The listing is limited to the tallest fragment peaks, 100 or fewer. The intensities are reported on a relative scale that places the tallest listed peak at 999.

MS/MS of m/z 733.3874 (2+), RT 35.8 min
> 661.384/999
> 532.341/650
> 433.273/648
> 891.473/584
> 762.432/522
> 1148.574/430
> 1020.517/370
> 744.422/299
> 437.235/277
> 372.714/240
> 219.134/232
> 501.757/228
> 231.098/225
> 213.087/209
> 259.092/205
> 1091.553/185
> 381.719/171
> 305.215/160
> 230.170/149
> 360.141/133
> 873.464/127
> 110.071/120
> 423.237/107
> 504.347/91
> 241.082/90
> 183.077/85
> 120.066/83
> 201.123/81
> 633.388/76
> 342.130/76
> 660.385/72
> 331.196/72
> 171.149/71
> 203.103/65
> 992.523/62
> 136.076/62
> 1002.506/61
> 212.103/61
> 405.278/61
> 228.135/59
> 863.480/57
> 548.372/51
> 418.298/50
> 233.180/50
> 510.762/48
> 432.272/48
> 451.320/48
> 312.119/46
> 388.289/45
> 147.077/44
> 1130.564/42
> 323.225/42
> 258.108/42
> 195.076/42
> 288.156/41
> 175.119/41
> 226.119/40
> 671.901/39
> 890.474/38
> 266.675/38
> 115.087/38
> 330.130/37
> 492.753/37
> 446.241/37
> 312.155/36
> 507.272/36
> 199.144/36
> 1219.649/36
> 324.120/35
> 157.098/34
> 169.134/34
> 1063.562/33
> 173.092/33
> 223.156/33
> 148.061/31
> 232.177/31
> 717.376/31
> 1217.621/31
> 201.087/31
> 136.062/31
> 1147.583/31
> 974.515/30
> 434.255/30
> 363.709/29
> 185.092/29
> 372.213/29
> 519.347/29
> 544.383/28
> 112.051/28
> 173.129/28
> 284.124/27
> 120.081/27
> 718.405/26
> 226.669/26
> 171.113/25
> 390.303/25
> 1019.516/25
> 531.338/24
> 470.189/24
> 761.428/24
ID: (tmtpro)-QVETEEAGVVT, probability 0.99
Molecular formula: C56[13C]7H105N13[15N]2O24
Calculated mass: 1464.7632 Da
Precursor error: -2.0 ppm
Cleavages seen: 10 of 10
Protein: PC4 and SFRS1-interacting protein (PSIP1, O75475)
Location: 156-166
Organism: Homo sapiens
Neutral mass: 1464.760 Da
Cleavage: one end was not made by the enzyme
Fragment assignments: 120.066 -> y1, 157.098 -> internal GV, 171.149 -> internal VV-CO, 173.092 -> internal EA-CO, 183.077 -> internal EA-H2O, 199.144 -> internal VV, 201.087 -> internal EA, 201.123 -> y2-H2O, 203.103 -> internal ET-CO, 213.087 -> internal ET-H2O, 219.134 -> y2, 228.135 -> internal AGV, 231.098 -> internal ET, 241.082 -> internal EE-H2O, 258.108 -> internal EAG, 259.092 -> internal EE, 305.215 -> cleaved tag, 312.119 -> internal EEA-H2O, 330.130 -> internal EEA, 342.130 -> internal ETE-H2O, 360.141 -> internal ETE, 405.278 -> a1, 433.273 -> b1, 504.347 -> a2, 532.341 -> b2, 633.388 -> a3, 661.384 -> b3, 744.422 -> b4-H2O, 762.432 -> b4, 863.480 -> a5, 873.464 -> b5-H2O, 891.473 -> b5, 992.523 -> a6, 1002.506 -> b6-H2O, 1020.517 -> b6, 1063.562 -> a7, 1091.553 -> b7, 1130.564 -> b8-H2O, 1148.574 -> b8

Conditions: The material is from Homo sapiens. The sample: strain: LNCaP; material: nuclear lysate. Digestion: trypsin. Spectra were recorded on Orbitrap Exploris 480 using HCD fragmentation.